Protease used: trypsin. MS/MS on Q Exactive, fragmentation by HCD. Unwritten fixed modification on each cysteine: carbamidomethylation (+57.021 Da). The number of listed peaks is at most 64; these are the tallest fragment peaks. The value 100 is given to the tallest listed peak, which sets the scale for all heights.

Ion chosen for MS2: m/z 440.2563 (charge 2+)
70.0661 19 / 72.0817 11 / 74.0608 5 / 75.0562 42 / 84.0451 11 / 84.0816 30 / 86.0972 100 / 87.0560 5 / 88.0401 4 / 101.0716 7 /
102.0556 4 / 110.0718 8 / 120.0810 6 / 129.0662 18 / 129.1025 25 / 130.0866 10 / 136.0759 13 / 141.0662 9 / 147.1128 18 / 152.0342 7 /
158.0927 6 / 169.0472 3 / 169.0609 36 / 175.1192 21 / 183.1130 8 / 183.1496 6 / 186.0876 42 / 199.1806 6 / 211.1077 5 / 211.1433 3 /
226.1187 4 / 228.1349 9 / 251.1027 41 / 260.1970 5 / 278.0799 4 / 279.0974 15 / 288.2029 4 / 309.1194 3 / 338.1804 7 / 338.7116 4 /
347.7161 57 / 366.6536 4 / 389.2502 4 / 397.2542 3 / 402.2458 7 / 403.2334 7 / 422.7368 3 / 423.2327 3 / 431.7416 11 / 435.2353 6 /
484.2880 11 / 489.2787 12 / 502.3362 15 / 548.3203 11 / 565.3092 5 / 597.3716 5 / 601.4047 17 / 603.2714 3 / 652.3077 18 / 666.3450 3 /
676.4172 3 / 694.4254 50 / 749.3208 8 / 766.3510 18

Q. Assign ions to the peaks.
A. 147.1128 is y1 | 260.1970 is y2 | 397.2542 is y3 | 484.2880 is y4 | 597.3716 is y5 | 694.4254 is y6 | 347.7161 is y6^2 | 186.0876 is b2 | 129.1025 is y1-H2O | 130.0866 is y1-NH3 | 676.4172 is y6-H2O | 338.7116 is y6-H2O^2 | 403.2334 is y7-NH3^2 | 169.0609 is b2-NH3 | 158.0927 is a2 | 431.7416 is p-NH3^2 | 183.1496 is int PL-CO | 211.1433 is int PL | 226.1187 is int QP | 338.1804 is int LSH | 435.2353 is int PLSH | 548.3203 is int PLSHL | 70.0661 is immonium P | 84.0451 is immonium Q-NH3 | 84.0816 is immonium K-NH3 | 86.0972 is immonium L/I | 101.0716 is immonium Q | 110.0718 is immonium H

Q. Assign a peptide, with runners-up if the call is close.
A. GQPLSHLK (99%)

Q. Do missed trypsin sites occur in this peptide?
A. Zero missed sites.

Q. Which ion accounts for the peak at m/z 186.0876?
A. The peak at m/z 186.0876 is b2: the first 2 residues (GQ), charge 1+.